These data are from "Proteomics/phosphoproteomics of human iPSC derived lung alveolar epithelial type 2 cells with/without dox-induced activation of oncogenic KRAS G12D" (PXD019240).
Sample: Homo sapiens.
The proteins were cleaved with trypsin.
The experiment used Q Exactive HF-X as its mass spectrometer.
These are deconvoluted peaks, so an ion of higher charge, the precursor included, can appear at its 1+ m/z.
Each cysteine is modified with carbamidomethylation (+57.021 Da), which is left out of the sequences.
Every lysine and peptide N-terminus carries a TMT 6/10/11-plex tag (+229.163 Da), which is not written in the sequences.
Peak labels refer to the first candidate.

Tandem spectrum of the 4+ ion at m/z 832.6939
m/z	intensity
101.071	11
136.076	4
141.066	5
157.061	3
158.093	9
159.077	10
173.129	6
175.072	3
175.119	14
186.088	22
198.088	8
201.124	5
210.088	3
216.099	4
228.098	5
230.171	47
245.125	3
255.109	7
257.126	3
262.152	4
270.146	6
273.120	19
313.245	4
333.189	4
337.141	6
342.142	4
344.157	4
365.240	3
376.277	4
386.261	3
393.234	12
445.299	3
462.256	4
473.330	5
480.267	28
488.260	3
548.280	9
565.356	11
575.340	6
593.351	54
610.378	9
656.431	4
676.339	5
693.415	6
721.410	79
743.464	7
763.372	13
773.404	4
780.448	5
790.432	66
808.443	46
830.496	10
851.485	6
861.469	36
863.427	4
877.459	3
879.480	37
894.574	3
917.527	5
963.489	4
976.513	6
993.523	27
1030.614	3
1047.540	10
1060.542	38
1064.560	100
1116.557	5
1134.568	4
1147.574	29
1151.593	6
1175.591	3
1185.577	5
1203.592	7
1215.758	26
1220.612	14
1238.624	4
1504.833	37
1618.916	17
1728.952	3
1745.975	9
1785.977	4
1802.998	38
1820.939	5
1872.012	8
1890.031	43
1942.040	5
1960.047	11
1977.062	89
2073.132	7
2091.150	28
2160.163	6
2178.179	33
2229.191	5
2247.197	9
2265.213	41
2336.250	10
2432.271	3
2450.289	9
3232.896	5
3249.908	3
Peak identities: y1 (175.119); y2 (262.152); y3 (333.189); y5 (548.280); y6 (676.339); y7 (763.372); y9 (963.489); y10 (1060.542); y11 (1147.574); y12 (1504.833); y14 (1745.975); y15 (1802.998); y16 (1890.031); y17 (1977.062); b1 (393.234); b2 (480.267); b3 (593.351); b4 (721.410); b5 (808.443); b6 (879.480); b7 (993.523); b8 (1064.560); b9 (1151.593); b10 (1238.624); y1-NH3 (158.093); y2-NH3 (245.125); y14-NH3 (1728.952); y15-NH3 (1785.977); y16-H2O (1872.012); y17-NH3 (1960.047); y18-NH3 (2073.132); y19-NH3 (2160.163); y20-NH3 (2247.197); y22-NH3 (2432.271); b2-H2O (462.256); b3-H2O (575.340); b5-H2O (790.432); b6-H2O (861.469); b8-NH3 (1047.540); b9-NH3 (1134.568); b10-H2O (1220.612); a1 (365.240); a3 (565.356); a4 (693.415); a5 (780.448); a6 (851.485); internal-SA-H2O (141.066); internal-SS-H2O (157.061); internal-SA (159.077); internal-SL-CO (173.129); internal-SS (175.072); internal-AN (186.088); internal-QS-H2O (198.088); internal-SL (201.124); internal-QS (216.099); internal-SAN-H2O (255.109); internal-ANA (257.126); internal-SAN (273.120); internal-QSQ (344.157); internal-KS (445.299); internal-GQLK (656.431); Q immonium (101.071); Y immonium (136.076); intact tag (230.171)
ID: YSLQSANASSLSSGQLKSPSLSQSQASR, 99%
PTMs: only the fixed ones
Elemental formula: C134[13C]8H237N39[15N]2O50
Calculated monoisotopic mass: 3326.7472 Da
Error: -0.2 ppm
Share of listed intensity explained: 79%
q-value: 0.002
Taxon: Homo sapiens
Measured neutral mass: 3326.746 Da
Residues the ladder does not order: Q15-L16, S20-L21, S24-Q25